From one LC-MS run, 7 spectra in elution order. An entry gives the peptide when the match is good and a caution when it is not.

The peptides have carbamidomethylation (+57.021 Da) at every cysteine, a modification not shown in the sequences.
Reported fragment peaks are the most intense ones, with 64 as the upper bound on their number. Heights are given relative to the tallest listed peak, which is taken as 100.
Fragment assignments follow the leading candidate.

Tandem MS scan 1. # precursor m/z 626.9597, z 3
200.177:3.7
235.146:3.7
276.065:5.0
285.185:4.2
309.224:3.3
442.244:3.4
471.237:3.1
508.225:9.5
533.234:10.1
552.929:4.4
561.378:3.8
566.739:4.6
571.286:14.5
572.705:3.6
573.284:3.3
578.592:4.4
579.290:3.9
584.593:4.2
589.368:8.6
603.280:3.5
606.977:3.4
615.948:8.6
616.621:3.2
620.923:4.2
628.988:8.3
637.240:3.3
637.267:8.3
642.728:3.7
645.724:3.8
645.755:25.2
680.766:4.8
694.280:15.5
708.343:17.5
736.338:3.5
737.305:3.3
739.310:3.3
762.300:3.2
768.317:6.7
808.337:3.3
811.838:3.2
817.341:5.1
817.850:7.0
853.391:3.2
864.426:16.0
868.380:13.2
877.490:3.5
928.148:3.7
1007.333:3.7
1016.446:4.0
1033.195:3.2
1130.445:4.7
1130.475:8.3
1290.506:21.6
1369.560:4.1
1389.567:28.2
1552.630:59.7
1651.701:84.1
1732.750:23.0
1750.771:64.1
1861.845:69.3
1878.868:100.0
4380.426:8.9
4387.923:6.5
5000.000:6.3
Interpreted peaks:
- 200.177: a2
- 276.065: internal-CD
- 309.224: b3-H2O
- 442.244: y4
- 571.286: y5
- 694.280: y11-H2O++
- 708.343: y6
- 768.317: y12-NH3++
- 817.341: y13-H2O++
- 817.850: y13-NH3++
- 868.380: y7
- 1552.630: y12
- 1651.701: y13
- 1732.750: b14
- 1750.771: y14
- 1878.868: parent
Proposed sequence: KVVFVCDYCHETGHK
Certainty: 75%

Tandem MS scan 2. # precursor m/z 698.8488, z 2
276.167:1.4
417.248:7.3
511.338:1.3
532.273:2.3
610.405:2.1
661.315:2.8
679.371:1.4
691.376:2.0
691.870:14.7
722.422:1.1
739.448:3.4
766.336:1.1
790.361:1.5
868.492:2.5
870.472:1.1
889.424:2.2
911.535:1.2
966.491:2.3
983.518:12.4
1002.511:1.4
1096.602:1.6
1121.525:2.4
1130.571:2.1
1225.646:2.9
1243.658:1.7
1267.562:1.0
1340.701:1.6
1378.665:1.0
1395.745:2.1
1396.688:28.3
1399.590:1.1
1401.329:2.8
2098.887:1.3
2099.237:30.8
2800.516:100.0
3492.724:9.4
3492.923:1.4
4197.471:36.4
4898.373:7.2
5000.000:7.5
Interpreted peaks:
- 276.167: y2
- 766.336: y6
- 1121.525: b9
- 1396.688: parent
Proposed sequence: FRDVLPYDDTR
Certainty: 30%

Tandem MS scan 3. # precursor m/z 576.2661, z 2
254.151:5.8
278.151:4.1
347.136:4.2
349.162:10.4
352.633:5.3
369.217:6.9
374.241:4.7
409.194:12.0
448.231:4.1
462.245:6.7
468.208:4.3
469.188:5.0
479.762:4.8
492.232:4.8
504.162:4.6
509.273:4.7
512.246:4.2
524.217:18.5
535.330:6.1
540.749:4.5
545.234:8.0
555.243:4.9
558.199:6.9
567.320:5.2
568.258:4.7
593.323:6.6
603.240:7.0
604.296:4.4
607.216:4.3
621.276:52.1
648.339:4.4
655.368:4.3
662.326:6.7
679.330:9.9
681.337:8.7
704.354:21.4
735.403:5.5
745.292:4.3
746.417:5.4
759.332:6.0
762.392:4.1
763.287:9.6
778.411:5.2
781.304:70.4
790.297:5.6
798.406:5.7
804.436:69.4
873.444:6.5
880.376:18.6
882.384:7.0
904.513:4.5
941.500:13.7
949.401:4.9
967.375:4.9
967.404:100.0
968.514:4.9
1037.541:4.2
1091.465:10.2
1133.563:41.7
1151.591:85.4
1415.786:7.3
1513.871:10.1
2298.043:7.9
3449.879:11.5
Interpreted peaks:
- 254.151: b3-H2O
- 278.151: y2
- 347.136: internal-SVC
- 409.194: y3
- 504.162: internal-CPDM
- 524.217: y4
- 540.749: y9++
- 621.276: y5
- 763.287: y6-H2O
- 781.304: y6
- 880.376: y7
- 949.401: y8-H2O
- 967.404: y8
Proposed sequence: ALSVCPDMMK
Certainty: 99%
Explained intensity: 38%

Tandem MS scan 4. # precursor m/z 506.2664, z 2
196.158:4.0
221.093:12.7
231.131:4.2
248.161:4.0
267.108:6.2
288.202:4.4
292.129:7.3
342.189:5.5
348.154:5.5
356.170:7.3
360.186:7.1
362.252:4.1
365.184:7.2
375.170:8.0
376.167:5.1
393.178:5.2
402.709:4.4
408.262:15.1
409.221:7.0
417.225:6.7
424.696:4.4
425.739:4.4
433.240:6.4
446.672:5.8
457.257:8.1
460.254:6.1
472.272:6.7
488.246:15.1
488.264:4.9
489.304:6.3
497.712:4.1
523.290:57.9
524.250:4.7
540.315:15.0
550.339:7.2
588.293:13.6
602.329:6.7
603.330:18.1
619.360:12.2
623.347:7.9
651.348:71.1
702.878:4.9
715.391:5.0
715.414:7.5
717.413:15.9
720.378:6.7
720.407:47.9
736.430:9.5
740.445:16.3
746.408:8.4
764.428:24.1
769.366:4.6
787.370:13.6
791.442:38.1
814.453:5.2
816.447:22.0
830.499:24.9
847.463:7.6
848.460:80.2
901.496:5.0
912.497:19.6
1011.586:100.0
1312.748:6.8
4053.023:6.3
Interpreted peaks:
- 221.093: b2
- 292.129: b3
- 365.184: a4
- 375.170: b4-H2O
- 393.178: b4
- 409.221: y3
- 488.246: b5-H2O
- 488.264: y4-H2O
- 602.329: y5-NH3
- 619.360: y5
- 720.407: y6
- 791.442: y7
- 848.460: y8
Proposed sequence: YGATLPFSR
Certainty: 95%
Explained intensity: 28%

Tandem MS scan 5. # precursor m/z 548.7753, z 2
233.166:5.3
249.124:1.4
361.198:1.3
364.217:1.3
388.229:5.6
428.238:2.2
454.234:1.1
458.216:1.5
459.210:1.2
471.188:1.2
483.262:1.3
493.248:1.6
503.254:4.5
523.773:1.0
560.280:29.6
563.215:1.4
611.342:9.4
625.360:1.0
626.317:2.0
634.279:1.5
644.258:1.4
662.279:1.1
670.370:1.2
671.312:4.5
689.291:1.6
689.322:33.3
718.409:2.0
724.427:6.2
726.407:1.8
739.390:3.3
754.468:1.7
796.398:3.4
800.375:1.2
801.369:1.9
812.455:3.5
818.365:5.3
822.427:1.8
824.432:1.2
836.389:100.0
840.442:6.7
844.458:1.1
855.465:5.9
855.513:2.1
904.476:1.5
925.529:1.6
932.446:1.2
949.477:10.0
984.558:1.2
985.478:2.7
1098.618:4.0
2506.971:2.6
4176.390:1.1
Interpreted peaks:
- 233.166: a2
- 388.229: y3
- 503.254: y4
- 560.280: y5
- 671.312: y6-H2O
- 689.322: y6
- 836.389: y7
- 932.446: y8-NH3
- 949.477: y8
Proposed sequence: FIFEGDNVR
Certainty: 99%
Explained intensity: 66%

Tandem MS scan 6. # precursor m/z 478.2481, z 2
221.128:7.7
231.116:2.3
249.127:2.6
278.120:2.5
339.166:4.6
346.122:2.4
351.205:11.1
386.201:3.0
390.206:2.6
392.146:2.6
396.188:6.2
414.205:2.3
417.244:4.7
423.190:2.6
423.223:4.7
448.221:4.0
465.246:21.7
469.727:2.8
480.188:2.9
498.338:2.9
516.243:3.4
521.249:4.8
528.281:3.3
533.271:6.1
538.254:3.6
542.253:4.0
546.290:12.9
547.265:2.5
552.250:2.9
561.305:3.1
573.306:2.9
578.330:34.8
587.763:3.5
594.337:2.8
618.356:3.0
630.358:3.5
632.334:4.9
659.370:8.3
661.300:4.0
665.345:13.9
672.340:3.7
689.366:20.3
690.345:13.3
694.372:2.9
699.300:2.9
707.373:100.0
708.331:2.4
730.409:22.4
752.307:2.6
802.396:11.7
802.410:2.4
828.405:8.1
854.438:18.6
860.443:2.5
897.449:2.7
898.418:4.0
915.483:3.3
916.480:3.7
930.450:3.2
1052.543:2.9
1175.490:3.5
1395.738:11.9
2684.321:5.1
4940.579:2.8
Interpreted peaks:
- 221.128: a2
- 231.116: b2-H2O
- 249.127: b2
- 351.205: y3
- 390.206: internal-FEL
- 448.221: y4-NH3
- 465.246: y4
- 469.727: parent-NH3++
- 561.305: y5-NH3
- 578.330: y5
- 689.366: y6-H2O
- 690.345: y6-NH3
- 707.373: y6
- 854.438: y7
Proposed sequence: TFELNGFK
Certainty: 95%
Explained intensity: 51%

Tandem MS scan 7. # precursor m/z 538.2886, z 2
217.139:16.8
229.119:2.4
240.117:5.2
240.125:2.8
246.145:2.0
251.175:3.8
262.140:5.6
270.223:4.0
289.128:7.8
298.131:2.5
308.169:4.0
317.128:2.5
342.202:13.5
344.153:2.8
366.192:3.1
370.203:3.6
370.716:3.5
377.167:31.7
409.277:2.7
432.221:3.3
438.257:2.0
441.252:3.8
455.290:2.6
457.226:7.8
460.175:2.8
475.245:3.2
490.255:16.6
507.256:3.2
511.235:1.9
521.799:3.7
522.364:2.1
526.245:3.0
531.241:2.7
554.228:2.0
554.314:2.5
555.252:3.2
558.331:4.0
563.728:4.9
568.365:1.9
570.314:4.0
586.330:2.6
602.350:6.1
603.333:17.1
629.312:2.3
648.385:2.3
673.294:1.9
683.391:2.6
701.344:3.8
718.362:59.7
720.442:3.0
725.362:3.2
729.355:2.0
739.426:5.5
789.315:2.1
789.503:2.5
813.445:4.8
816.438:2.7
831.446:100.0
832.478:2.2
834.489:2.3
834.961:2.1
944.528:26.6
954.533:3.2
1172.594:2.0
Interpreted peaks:
- 217.139: a2
- 229.119: internal-LD
- 262.140: y2
- 342.202: internal-LLD
- 377.167: y3
- 455.290: internal-LLDL
- 457.226: internal-DLID
- 490.255: y4
- 558.331: a5
- 586.330: b5
- 603.333: y5
- 718.362: y6
- 831.446: y7
- 944.528: y8
Proposed sequence: MLLDLIDDK
Certainty: 98%
Explained intensity: 66%

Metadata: Organism(s): Adineta vaga. Recorded for this sample: material: whole animal soluble protein extract. Proteolytic enzyme: trypsin. The experiment used timsTOF Pro as its mass spectrometer.